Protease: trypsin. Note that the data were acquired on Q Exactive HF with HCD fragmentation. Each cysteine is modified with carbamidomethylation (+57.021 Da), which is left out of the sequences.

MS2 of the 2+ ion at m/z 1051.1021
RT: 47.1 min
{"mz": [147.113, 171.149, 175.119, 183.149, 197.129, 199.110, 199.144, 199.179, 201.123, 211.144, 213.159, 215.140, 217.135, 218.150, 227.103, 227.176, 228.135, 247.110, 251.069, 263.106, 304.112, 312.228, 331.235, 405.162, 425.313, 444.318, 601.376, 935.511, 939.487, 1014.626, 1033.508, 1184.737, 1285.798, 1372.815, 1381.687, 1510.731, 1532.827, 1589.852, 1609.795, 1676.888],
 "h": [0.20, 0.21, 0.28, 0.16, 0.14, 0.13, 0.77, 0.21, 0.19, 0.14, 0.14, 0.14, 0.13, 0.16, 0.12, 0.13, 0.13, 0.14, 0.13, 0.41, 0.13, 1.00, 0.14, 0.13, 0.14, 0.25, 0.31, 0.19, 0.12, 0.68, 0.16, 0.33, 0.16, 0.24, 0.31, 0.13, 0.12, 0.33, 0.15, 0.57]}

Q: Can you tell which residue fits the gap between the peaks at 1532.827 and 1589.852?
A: For a gap of 57.025, the match is glycine (G), with residue mass 57.021.

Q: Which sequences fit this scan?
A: VVLISGCSTGIGLETAVLLAK, 0.99

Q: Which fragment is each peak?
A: 147.11 [y1] | 171.15 [a2] | 199.14 [b2] | 199.18 [int(LI-CO)] | 201.12 [y2-NH3] | 213.16 [int(VL)] | 218.15 [y2] | 227.18 [int(LI)] | 228.14 [int(GIG)] | 312.23 [b3] | 331.24 [y3] | 425.31 [b4] | 444.32 [y4] | 1014.63 [y10] | 1184.74 [y12] | 1372.82 [y14] | 1532.83 [y15] | 1589.85 [y16] | 1676.89 [y17]